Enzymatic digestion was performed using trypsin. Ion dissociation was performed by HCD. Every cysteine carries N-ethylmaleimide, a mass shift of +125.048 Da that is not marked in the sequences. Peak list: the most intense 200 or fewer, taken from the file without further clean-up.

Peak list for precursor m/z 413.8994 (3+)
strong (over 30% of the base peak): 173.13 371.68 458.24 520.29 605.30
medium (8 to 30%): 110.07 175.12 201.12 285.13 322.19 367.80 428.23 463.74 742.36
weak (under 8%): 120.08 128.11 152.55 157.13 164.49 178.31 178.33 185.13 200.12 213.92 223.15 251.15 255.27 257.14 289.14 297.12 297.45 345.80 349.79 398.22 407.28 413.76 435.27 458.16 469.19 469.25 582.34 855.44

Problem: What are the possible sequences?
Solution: SLLALHFPADR
Confidence: 99%

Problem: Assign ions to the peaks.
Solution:
H immonium: 110.07
F immonium: 120.08
internal LA-CO: 157.13
a2: 173.13
y1: 175.12
internal LA: 185.13
b2: 201.12
internal LH-CO: 223.15
internal LH: 251.15
internal HF-CO: 257.14
internal HF: 285.13
internal ALH: 322.19
y6++: 371.68
internal LHF: 398.22
y7++: 428.23
internal LALH: 435.27
y4: 458.24
y8++: 463.74
internal ALHF: 469.25
y9++: 520.29
y5: 605.30
y6: 742.36
y7: 855.44

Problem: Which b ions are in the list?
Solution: b2.

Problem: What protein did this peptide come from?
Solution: 3'(2'),5'-bisphosphate nucleotidase (FGENESH: predicted gene_13.209, A0A0K3CNG3, Rhodotorula toruloides), residues 58 to 68.

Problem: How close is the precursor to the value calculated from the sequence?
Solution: Taking 413.8997 as the calculated m/z, the error equals -0.6 ppm.

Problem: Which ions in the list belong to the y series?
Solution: y1, y4, y5, y6, y7, y8 and y9.